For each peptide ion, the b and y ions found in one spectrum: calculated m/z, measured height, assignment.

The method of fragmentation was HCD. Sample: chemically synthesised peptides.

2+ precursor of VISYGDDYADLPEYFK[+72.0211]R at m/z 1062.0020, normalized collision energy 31
175.119(0.79) y1
213.160(0.38) b2
300.192(0.26) b3
375.235(0.07) y2
522.303(0.11) y3
635.304(0.12) b6
685.367(0.05) y4
687.340(0.02) y10^2+
911.462(1.00) y6
1024.546(0.22) y7
1099.458(0.05) b10
1139.573(0.67) y8
1210.610(0.36) y9
1488.701(0.10) y11
1660.749(0.29) y13
1910.844(0.09) y15

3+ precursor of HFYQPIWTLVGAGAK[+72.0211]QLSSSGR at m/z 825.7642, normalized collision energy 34
136.073(0.29) imm Y
143.071(0.05) b2^2+
175.119(0.32) y1
232.140(0.08) y2
285.135(0.11) b2
288.632(0.04) b4^2+
319.172(0.11) y3
337.158(0.11) b5^2+
393.700(0.10) b6^2+
406.204(0.23) y4
448.198(0.05) b3
467.751(0.04) y8^2+
486.740(0.12) b7^2+
493.237(0.48) y5
537.264(0.17) b8^2+
576.257(0.37) b4
606.321(0.27) y6
673.309(0.07) b5
734.379(0.36) y7
786.393(0.45) b6
934.495(0.26) y8
935.486(0.11) b16^2+
972.473(0.15) b7
1005.532(0.24) y9
1062.554(0.60) y10
1073.520(0.27) b8
1133.591(0.19) y11
1186.604(0.18) b9
1190.612(1.00) y12
1285.673(0.09) b10
1289.681(0.31) y13
1342.694(0.07) b11
1402.765(0.07) y14

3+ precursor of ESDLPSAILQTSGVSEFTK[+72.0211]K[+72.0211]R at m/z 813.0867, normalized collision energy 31
175.119(1.00) y1
217.082(0.15) b2
288.179(0.01) y3^2+
332.109(0.50) b3
338.703(0.11) y4^2+
375.235(0.61) y2
445.193(0.31) b4
542.246(0.06) b5
575.351(0.15) y3
629.278(0.06) b6
676.399(0.68) y4
700.315(0.21) b7
812.931(0.08) y13^2+
823.467(0.69) y5
926.483(0.04) b9
952.510(0.42) y6
997.034(0.03) y17^2+
1039.542(1.00) y7
1138.610(0.14) y8
1195.632(0.48) y9
1282.664(0.77) y10
1299.643(0.02) b13
1383.711(0.32) y11
1485.743(0.01) b15
1511.770(0.12) y12
1624.854(0.08) y13

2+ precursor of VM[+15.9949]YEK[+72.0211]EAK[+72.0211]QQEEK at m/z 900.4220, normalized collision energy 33
147.113(0.25) y1
247.111(1.00) b2
276.155(0.10) y2
405.198(0.15) y3
410.174(0.25) b3
533.257(0.27) y4
539.217(0.11) b4
661.315(0.31) y5
739.333(0.11) b5
861.431(0.50) y6
932.468(0.66) y7
1061.511(0.67) y8
1261.627(0.74) y9
1390.670(0.33) y10
1553.733(0.69) y11